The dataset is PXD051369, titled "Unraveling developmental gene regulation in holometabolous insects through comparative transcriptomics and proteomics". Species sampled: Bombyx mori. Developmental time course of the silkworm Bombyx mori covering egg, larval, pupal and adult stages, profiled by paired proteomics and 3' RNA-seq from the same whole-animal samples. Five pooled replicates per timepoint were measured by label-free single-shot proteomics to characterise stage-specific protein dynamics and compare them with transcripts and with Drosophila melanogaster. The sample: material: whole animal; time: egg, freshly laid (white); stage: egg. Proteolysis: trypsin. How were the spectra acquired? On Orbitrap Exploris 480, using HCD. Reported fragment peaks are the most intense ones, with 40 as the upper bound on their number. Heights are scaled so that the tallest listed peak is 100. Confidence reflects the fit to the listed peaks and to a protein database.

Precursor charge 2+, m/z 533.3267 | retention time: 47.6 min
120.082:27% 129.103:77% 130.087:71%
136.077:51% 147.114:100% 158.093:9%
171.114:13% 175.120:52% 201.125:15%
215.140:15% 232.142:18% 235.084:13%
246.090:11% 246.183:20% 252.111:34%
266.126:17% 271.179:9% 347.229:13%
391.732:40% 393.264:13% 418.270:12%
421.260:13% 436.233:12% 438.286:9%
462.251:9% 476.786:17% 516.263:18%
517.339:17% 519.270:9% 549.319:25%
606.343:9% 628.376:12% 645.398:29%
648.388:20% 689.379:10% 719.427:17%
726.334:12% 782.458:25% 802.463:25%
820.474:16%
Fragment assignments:
mz,ion
147.114,y1
246.183,y2
347.229,y3
418.270,y4
517.339,y5
645.398,y6
782.458,y7
391.732,y7^2+
476.786,y9^2+
171.114,b2
421.260,b4
549.319,b5
648.388,b6
719.427,b7
820.474,b8
129.103,y1-H2O
130.087,y1-NH3
628.376,y6-NH3
802.463,b8-H2O
393.264,a4
201.125,TV internal
266.126,HQ internal
436.233,GLHQ internal
Peptide matches:
#1 LGLHQVATVK, probability 99%
Precursor error: +4.3 ppm
Matched intensity: 67%
Bonds covered: 9 of 9
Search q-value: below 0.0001
Organism: Bombyx mori
Order not fixed by the main ion series: none